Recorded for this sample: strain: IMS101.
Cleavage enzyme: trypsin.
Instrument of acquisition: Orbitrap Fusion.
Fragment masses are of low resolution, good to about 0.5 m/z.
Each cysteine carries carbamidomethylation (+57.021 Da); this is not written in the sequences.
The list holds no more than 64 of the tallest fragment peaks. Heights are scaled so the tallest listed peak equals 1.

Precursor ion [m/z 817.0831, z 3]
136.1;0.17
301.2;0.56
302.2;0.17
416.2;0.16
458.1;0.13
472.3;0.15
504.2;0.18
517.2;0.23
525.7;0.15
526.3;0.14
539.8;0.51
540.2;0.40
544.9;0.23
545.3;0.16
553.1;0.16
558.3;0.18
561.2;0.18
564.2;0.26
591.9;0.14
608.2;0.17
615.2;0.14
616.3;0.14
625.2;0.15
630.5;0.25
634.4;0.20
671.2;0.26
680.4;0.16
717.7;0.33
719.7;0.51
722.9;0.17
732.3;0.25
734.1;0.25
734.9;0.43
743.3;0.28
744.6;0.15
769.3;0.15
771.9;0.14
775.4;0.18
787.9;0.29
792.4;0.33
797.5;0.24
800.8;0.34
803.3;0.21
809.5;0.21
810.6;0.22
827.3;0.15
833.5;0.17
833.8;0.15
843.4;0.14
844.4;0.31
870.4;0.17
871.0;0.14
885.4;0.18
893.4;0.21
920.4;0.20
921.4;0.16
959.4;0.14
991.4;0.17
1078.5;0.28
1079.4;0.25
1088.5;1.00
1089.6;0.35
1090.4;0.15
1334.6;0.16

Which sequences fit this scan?
  GRGVTSGYDNAVALPASSDSQGLVK	near certain, 99%

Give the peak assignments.
136.1: imm(Y); 416.2: y4; 504.2: b10 2+; 526.3: y5-H2O; 539.8: b11 2+; 544.9: y11 2+; 558.3: b6; 615.2: b7; 625.2: b13 2+; 833.5: y8; 893.4: b9; 920.4: y9; 991.4: y10; 1078.5: b11; 1088.5: y11; 1089.6: y11 13C

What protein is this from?
Photosystem II extrinsic protein O (Tery_3917, Q10XS5), residues 187 to 211.